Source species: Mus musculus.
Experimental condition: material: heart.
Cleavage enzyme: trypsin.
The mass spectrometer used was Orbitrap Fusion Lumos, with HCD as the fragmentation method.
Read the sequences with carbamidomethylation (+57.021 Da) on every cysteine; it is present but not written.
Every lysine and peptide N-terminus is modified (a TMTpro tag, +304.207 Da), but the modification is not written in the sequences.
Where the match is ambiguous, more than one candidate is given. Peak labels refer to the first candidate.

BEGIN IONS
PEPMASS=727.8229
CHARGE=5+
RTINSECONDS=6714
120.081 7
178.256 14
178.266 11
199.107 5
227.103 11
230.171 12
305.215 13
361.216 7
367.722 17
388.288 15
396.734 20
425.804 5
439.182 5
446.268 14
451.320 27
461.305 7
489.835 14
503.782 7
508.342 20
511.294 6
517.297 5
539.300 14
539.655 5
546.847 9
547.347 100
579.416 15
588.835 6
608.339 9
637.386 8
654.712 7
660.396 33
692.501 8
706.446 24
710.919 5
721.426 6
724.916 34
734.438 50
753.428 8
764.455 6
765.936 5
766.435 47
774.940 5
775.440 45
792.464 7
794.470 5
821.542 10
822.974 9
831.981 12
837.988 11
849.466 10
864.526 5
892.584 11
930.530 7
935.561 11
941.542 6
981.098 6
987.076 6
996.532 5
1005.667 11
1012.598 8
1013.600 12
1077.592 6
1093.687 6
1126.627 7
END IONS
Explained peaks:
- imm. F, 120.081
- PE-28 internal, 199.107
- PE internal, 227.103
- cleaved tag, 305.215
- y(4)^2+, 367.722
- b(2)^2+, 425.804
- y(1), 451.320
- b(4)^2+, 489.835
- y(2), 508.342
- y(7)-18^2+, 539.300
- b(5)^2+, 547.347
- y(3), 637.386
- b(7)^2+, 660.396
- b(8)^2+, 724.916
- y(4), 734.438
- y(8)^2+, 764.455
- b(9)-18^2+, 766.435
- b(9)^2+, 775.440
- KVFD internal, 794.470
- b(10)-18^2+, 822.974
- b(10)^2+, 831.981
- y(9)^2+, 837.988
- y(5), 849.466
- y(11)^2+, 930.530
- y(12)^2+, 987.076
- y(6), 996.532
- y(7)-18, 1077.592
- b(5), 1093.687
First choice: LKGADPEETILNAFKVFDPEGK
Certainty: very high
Other candidates: none
Formula: C142[13C]28H272N30[15N]8O47 | Precursor error: +0.5 ppm | Explained intensity: 62% | From protein: Myosin regulatory light chain 2, ventricular/cardiac muscle isoform (Myl2, P51667) | Species: Mus musculus | Observed mass: 3634.078 Da | Order not shown by the fragments: L1-K2, G3-A4, P6-E7, N12-A13, K15-V16